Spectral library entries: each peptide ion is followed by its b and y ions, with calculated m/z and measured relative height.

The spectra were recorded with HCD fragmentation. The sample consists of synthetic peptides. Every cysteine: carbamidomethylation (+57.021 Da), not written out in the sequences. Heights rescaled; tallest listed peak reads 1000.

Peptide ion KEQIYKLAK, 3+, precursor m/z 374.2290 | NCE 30
147.113 -- 757 (y1)
218.150 -- 811 (y2)
230.168 -- 81 (y4(2+))
258.145 -- 108 (b2)
311.700 -- 108 (y5(2+))
331.234 -- 1000 (y3)
368.242 -- 54 (y6(2+))
386.203 -- 324 (b3)
432.271 -- 81 (y7(2+))
452.269 -- 54 (b7(2+))
459.329 -- 730 (y4)
487.787 -- 486 (b8(2+))
496.792 -- 162 (y8(2+))
499.287 -- 189 (b4)
622.392 -- 540 (y5)
662.351 -- 162 (b5)
735.476 -- 270 (y6)
790.446 -- 27 (b6)

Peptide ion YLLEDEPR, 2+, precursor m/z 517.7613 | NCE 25
272.172 -- 100 (y2)
277.155 -- 490 (b2)
379.688 -- 100 (y6(2+))
390.239 -- 50 (b3)
401.214 -- 50 (y3)
436.230 -- 30 (y7(2+))
516.241 -- 160 (y4)
519.281 -- 20 (b4)
645.284 -- 330 (y5)
758.368 -- 1000 (y6)
871.452 -- 90 (y7)

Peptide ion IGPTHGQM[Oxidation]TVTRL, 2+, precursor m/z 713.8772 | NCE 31
171.113 -- 83 (b2)
288.203 -- 52 (y2)
369.213 -- 42 (b4)
389.251 -- 62 (y3)
506.272 -- 240 (b5)
529.774 -- 365 (y9(2+))
563.294 -- 73 (b6)
628.824 -- 646 (y11(2+))
648.330 -- 146 (b12(2+))
657.335 -- 1000 (y12(2+))
691.352 -- 62 (b7)
864.461 -- 42 (y7)
921.482 -- 344 (y8)
1058.541 -- 156 (y9)
1159.589 -- 62 (y10)

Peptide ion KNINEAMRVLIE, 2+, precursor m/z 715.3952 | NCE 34
148.060 -- 339 (y1)
243.145 -- 375 (b2)
261.145 -- 304 (y2)
356.229 -- 357 (b3)
374.229 -- 18 (y3)
470.272 -- 36 (b4)
479.250 -- 375 (b8(2+))
528.785 -- 357 (b9(2+))
585.327 -- 732 (b10(2+))
599.315 -- 71 (b5)
629.398 -- 179 (y5)
641.869 -- 304 (b11(2+))
670.352 -- 36 (b6)
760.439 -- 214 (y6)
801.392 -- 36 (b7)
831.476 -- 571 (y7)
957.493 -- 54 (b8)
960.518 -- 393 (y8)
1056.562 -- 89 (b9)
1074.561 -- 1000 (y9)
1169.646 -- 143 (b10)
1187.645 -- 643 (y10)
1301.688 -- 482 (y11)

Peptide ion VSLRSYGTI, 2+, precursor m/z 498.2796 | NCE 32
132.102 -- 730 (y1)
187.108 -- 190 (b2)
233.150 -- 290 (y2)
290.171 -- 30 (y3)
432.732 -- 30 (b8(2+))
456.293 -- 150 (b4)
543.325 -- 120 (b5)
696.367 -- 210 (y6)
706.388 -- 280 (b6)
763.410 -- 880 (b7)
809.452 -- 540 (y7)
864.457 -- 810 (b8)
896.484 -- 1000 (y8)